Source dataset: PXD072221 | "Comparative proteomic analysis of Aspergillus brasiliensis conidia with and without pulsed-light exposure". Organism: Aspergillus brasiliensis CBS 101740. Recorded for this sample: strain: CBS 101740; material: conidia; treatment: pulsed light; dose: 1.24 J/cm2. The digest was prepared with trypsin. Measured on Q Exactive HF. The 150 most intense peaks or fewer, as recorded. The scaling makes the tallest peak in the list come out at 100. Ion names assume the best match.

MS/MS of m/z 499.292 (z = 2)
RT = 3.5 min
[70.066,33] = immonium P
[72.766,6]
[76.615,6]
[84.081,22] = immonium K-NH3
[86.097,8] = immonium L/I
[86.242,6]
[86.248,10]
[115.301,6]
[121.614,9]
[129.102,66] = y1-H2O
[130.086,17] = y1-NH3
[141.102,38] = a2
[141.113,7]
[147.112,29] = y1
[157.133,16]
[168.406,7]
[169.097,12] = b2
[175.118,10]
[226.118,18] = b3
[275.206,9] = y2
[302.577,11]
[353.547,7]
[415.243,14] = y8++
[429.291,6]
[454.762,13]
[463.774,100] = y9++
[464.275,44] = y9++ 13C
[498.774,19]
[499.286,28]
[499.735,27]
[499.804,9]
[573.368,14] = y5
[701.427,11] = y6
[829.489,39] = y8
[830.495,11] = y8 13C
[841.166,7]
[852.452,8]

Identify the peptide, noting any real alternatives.
#1 APGAQGQLKK (firm)